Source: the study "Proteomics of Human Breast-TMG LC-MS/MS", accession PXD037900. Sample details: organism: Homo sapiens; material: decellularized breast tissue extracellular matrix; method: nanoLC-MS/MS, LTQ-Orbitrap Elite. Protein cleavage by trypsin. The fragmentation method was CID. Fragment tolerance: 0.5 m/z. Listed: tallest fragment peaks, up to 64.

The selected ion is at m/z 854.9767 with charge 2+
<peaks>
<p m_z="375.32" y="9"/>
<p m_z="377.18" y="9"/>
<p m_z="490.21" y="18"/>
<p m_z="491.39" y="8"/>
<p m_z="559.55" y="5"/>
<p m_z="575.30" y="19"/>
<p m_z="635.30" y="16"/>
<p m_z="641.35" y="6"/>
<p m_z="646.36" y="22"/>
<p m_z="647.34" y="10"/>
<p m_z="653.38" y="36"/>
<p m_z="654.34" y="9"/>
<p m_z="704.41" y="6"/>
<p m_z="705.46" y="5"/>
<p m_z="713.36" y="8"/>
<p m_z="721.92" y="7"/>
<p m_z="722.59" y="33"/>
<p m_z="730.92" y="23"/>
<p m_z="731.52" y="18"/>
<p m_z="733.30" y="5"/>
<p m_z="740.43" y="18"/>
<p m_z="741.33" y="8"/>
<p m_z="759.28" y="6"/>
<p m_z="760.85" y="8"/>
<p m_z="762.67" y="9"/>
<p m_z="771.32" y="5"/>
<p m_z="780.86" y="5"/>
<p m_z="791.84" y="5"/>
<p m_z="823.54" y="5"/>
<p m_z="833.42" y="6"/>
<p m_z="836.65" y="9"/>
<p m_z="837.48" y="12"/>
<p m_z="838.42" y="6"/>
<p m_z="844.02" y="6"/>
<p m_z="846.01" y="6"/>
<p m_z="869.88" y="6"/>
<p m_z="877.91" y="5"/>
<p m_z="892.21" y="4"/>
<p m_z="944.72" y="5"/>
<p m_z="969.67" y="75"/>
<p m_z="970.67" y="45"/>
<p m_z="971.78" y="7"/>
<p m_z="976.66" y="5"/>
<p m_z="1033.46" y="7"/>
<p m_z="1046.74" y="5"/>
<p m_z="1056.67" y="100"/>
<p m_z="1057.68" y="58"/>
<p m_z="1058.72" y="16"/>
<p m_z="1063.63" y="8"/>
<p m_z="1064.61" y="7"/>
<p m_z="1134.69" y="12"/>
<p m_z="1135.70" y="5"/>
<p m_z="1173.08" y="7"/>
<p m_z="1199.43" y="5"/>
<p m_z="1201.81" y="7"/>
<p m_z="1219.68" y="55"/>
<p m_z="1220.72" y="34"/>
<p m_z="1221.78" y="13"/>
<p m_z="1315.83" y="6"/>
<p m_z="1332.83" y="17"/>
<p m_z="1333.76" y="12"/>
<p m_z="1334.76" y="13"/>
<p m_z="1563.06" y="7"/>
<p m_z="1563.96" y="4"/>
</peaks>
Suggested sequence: TFQLYSPLLASIEVK, probability 99%
Chemical formula: C81H129N17O23; Precursor mass error: -3.4 ppm; Intensity explained: 74%; Cleavages seen: 9 of 14; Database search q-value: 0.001; Measured neutral mass: 1707.939 Da; Order not fixed by the main ion series: T1-F2, S11-I12, E13-K15
Assigned peaks: 375.32 -> y3+; 377.18 -> b3+; 490.21 -> b4+; 491.39 -> b4+ 13C; 575.30 -> y5+; 635.30 -> b5-H2O+; 646.36 -> y6+; 647.34 -> y6+ 13C; 653.38 -> b5+; 654.34 -> b5+ 13C; 721.92 -> y13-H2O++; 730.92 -> y13++; 740.43 -> b6+; 741.33 -> b6+ 13C; 837.48 -> b7+; 838.42 -> b7+ 13C; 846.01 -> parent-H2O++; 969.67 -> y9+; 970.67 -> y9+ 13C; 1046.74 -> b9-NH3+; 1056.67 -> y10+; 1057.68 -> y10+ 13C; 1063.63 -> b9+; 1064.61 -> b9+ 13C; 1134.69 -> b10+; 1135.70 -> b10+ 13C; 1201.81 -> y11-H2O+; 1219.68 -> y11+; 1220.72 -> y11+ 13C; 1315.83 -> y12-NH3+; 1332.83 -> y12+; 1333.76 -> y12+ 13C; 1334.76 -> b12+